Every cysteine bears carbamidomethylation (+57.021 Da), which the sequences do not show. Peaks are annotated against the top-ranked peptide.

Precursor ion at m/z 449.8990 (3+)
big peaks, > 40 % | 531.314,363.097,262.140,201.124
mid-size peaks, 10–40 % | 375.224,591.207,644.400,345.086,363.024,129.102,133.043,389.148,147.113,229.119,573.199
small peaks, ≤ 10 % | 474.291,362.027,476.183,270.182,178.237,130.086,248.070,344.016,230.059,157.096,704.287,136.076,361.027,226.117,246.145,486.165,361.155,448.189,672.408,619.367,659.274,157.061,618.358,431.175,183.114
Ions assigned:
ion	m/z
y5	531.314
int(CSD)	363.097
y2	262.140
a2	201.124
y3	375.224
b5	591.207
y6	644.400
int(CSD-H2O)	345.086
y1-H2O	129.102
immonium C(cam)	133.043
b3	389.148
y1	147.113
b2	229.119
b5-H2O	573.199
y4	474.291
b4	476.183
int(LGV)	270.182
y1-NH3	130.086
int(CS)	248.070
int(CS-H2O)	230.059
int(GV)	157.096
b6	704.287
a3	361.155
a4	448.189
Match: DICSDILGVLDK
Confidence: almost certain, 99%
Precursor mass error: +0.0 ppm
Cleavages seen: 10 of 11
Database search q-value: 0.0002

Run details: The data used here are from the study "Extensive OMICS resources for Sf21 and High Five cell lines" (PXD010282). Species listed for the study: Spodoptera frugiperda and Trichoplusia ni. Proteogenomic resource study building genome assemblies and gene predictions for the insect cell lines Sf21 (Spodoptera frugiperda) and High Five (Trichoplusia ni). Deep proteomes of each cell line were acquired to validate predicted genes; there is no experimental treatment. Conditions of this sample: strain: High Five; material: cells; extract: tryptic peptides, high pH reversed-phase prefractionated; method: MaxQuant Andromeda peak list, HCD FTMS. The proteins were cleaved with trypsin. Fragment m/z values are singly charged equivalents where a charge could be assigned, and as recorded otherwise.